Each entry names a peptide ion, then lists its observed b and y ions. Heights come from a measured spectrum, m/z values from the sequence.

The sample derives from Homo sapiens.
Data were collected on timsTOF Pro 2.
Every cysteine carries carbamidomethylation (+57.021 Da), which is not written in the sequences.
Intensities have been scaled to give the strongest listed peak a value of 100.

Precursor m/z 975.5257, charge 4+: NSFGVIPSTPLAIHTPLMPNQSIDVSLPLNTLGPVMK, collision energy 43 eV
349.151[42] b3
406.172[63] b4
474.274[33] y4
486.781[4] y9(2+)
505.241[54] b5
531.296[45] y5
535.307[44] y10(2+)
591.849[61] y11(2+)
618.325[15] b6
644.380[28] y6
684.900[43] y13(2+)
745.428[39] y7
768.414[27] b15(2+)
802.409[33] b8
859.471[26] y8
873.483[31] b17(2+)
903.457[23] b9
939.003[69] b18(2+)
972.555[23] y9
1012.048[44] y19(2+)
1069.607[100] y10
1077.568[29] y20(2+)
1108.580[36] b21(2+)
1152.096[44] b22(2+)
1182.692[23] y11
1184.631[27] b12
1233.161[21] y23(2+)
1269.724[34] y12
1368.792[17] y13
1415.744[26] b27(2+)

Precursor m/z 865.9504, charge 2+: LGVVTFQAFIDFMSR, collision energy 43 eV
270.181[45] b3
369.250[100] b4
393.191[85] y3
470.297[65] b5
540.260[57] y4
617.366[12] b6
655.287[91] y5
745.424[6] b7
768.371[93] y6
915.439[54] y7
963.530[57] b9
986.476[81] y8
1114.535[69] y9
1191.641[7] b11
1261.603[29] y10
1362.651[33] y11
1461.719[28] y12

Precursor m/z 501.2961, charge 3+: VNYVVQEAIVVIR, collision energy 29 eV
288.203[78] y2
377.182[100] b3
387.271[36] y3
476.250[65] b4
486.340[79] y4
575.319[62] b5
599.424[92] y5
670.461[62] y6
703.377[34] b6
799.504[50] y7
832.420[8] b7
903.457[10] b8
927.562[24] y8
1026.631[33] y9
1125.699[10] y10

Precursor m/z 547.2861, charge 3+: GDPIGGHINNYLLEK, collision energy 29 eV
389.239[41] y3
572.311[54] y9(2+)
600.822[49] y10(2+)
629.333[100] y11(2+)
665.387[19] y5
685.875[96] y12(2+)
734.401[75] y13(2+)
747.373[56] b14(2+)
779.430[33] y6
893.473[43] y7
1138.528[20] b11
1257.659[32] y11

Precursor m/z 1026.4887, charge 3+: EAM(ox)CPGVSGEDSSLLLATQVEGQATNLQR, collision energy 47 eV
303.178[62] y2
416.262[60] y3
508.153[45] b4
530.305[67] y4
631.352[47] y5
672.847[60] y12(2+)
702.389[39] y6
708.365[70] y13(2+)
761.296[76] b7
764.908[64] y14(2+)
830.448[43] y7
848.328[24] b8
887.469[55] y8
905.349[34] b9
1016.512[100] y9
1034.392[34] b10
1115.569[74] y21(2+)
1115.580[32] y10
1149.419[28] b11
1159.085[47] y22(2+)
1236.451[32] b12
1243.639[29] y11
1285.656[26] y25(2+)
1323.483[31] b13
1344.687[24] y12
1415.724[41] y13
1436.567[30] b14
1528.808[25] y14

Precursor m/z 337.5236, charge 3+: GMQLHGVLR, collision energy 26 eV
288.203[38] y2
291.180[83] y5(2+)
362.184[29] b7(2+)
444.293[95] y4
581.352[100] y5
694.436[38] y6